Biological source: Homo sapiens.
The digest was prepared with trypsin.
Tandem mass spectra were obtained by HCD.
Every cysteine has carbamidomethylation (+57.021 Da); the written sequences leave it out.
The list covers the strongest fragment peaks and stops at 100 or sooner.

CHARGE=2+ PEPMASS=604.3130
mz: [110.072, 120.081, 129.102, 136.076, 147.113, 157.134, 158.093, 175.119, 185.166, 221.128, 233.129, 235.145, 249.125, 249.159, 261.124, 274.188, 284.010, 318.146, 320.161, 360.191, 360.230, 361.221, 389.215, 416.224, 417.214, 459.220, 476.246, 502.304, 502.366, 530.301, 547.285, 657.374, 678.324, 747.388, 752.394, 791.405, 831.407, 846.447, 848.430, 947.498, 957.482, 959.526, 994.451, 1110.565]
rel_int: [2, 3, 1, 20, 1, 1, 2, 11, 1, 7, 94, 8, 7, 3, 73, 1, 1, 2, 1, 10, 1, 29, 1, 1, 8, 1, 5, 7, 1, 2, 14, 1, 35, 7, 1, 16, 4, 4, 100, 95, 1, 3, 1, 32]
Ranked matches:
1. PYVGLMADSVR, 99%
Chemical formula: C53H86N14O16S; Theoretical neutral mass: 1206.6067 Da; Intensity explained: 90%; Neutral mass: 1206.611 Da; Order not shown by the fragments: none
Explained peaks:
136.076 → imm Y
158.093 → y1-NH3
175.119 → y1
233.129 → a2
261.124 → b2
274.188 → y2
320.161 → int(YVG)
360.191 → b3
361.221 → y3
417.214 → b4
459.220 → y4-NH3
476.246 → y4
502.304 → a5
530.301 → b5
547.285 → y5
678.324 → y6
791.405 → y7
831.407 → y8-NH3
848.430 → y8
947.498 → y9
1110.565 → y10